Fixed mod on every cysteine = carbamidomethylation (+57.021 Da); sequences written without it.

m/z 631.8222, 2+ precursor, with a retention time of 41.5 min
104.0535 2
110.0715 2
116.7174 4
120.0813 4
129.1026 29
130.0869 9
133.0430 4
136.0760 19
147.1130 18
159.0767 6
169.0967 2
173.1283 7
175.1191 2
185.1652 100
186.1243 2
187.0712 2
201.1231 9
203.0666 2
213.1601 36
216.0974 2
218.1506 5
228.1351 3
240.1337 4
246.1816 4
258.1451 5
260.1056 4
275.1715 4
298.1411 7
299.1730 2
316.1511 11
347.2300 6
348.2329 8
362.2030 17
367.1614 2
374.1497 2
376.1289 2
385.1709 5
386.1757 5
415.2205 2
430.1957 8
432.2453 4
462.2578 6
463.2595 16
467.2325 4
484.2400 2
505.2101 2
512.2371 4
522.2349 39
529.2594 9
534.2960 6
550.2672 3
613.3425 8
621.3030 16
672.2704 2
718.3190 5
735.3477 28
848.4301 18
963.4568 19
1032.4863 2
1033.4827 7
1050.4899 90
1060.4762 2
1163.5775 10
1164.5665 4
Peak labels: y1 +K 147.1130; y2 +Q 275.1715; y3 +S 362.2030; y4 +C 522.2349; y5 +V 621.3030; y6 +N 735.3477; y7 +L 848.4301; y8 +D 963.4568; y9 +S 1050.4899; y10 +L 1163.5775; b2 +VL 213.1601; b4 +SD 415.2205; y1-H2O 129.1026; y1-NH3 130.0869; y2-NH3 258.1451; y4-NH3 505.2101; y6-NH3 718.3190; y9-H2O 1032.4863; a2 185.1652; internal LS-CO 173.1283; internal LS 201.1231; internal SD 203.0666; internal SQ 216.0974; internal LN 228.1351; internal VC 260.1056; internal LSD-H2O 298.1411; internal LSD 316.1511; internal NVC 374.1497; internal CSQ 376.1289; internal SDLN 430.1957; imm(C(cam)) 133.0430
Possible sequences:
* VLSDLNVCSQK - 99%
Mass error: -3.0 ppm
Bonds covered: 10 of 10
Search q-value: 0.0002
Residues the ladder does not order: none

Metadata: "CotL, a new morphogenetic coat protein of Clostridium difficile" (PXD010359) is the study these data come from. Species sampled: Clostridioides difficile 630. For digestion, trypsin was used. Spectra were recorded on Q Exactive HF using HCD fragmentation.